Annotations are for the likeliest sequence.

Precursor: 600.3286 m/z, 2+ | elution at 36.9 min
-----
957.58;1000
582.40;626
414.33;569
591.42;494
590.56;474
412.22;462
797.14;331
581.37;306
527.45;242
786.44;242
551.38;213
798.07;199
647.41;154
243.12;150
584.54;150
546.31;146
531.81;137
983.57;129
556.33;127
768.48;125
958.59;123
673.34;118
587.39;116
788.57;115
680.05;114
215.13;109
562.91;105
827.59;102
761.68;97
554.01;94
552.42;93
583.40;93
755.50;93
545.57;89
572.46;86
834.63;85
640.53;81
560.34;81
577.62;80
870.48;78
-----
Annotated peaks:
mz,ion
414.33,y4
527.45,y5
640.53,y6
755.50,y7
870.48,y8
957.58,y9
243.12,b2
560.34,b5
673.34,b6
786.44,b7
768.48,b7-18
215.13,a2
591.42,precursor-18^2
958.59,y9 13C
Plausible peptides:
1) LQ[Deamidated]SDDILPLGK | secure, 98%
Mods: deamidation on Q2; Explained intensity: 43%; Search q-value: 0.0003; Order taken from the database: L1-Q2, P8-K11

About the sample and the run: This sample is of Homo sapiens origin. CARPID: dCasRx-guided biotin ligase labelling of lncRNA-proximal proteins in HEK293T cells, streptavidin enrichment of biotinylated proteins, digestion and quantitative LC-MS/MS. Sample conditions: strain: HEK293T; material: cells; treatment: bait: MALAT1-targeting guide RNA; method: CARPID proximity labelling, LC-MS/MS. Enzymatic digestion was performed using trypsin. MS2 resolution: low (0.5 m/z tolerance).